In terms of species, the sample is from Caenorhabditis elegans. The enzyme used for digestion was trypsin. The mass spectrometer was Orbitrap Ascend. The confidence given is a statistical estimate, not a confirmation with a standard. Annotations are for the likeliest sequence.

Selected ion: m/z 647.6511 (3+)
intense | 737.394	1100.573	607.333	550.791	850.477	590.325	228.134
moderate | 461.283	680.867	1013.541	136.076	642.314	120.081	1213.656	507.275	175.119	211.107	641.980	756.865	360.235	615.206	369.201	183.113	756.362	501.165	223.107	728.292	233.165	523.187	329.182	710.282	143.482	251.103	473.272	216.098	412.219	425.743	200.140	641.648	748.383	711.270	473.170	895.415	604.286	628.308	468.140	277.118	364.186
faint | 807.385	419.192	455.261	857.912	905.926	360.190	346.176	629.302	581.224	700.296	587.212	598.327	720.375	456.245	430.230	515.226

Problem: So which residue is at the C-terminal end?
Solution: R (arginine).

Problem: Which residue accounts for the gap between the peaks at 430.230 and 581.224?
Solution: Gap 150.994: cysteine (C) with trioxidation, residue mass 150.994.

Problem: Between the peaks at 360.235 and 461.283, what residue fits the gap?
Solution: Observed difference: 101.048. Matching residue: threonine (T). Residue mass: 101.048.

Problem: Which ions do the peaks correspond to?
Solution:
mz,ion
175.119,y1 +R
360.235,y3 +GK
461.283,y4 +T
590.325,y5 +E
737.394,y6 +F
369.201,y6^2
850.477,y7 +I
425.743,y7^2
1013.541,y8 +Y
507.275,y8^2
1100.573,y9 +S
550.791,y9^2
1213.656,y10 +I
607.333,y10^2
680.867,y11^2 +F
756.362,y12^2 +C[+47.9847]
228.134,b2 +IN
329.182,b3 +T
430.230,b4 +T
581.224,b5 +C[+47.9847]
728.292,b6 +F
598.327,y10-H2O^2
905.926,y15-NH3^2
211.107,b2-NH3
412.219,b4-H2O
710.282,b6-H2O
711.270,b6-NH3
200.140,a2
700.296,a6
641.648,precursor-H2O^3
641.980,precursor-NH3^3
216.098,int(NT)
223.107,int(SY-CO)
251.103,int(SY)
277.118,int(FE)
346.176,int(ISY-H2O)
364.186,int(ISY)
468.140,int(NTTC[+47.9847])
501.165,int(TTC[+47.9847]F)
120.081,imm. F
136.076,imm. Y
642.314,precursor-NH3^3 13C
756.865,y12^2 13C

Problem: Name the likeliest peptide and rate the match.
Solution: INTTC[+47.9847]FISYIFETGKR
Chance of being right: 90%

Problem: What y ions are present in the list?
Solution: y1, y3, y4, y5, y6, y7, y8, y9, y10, y11 and y12.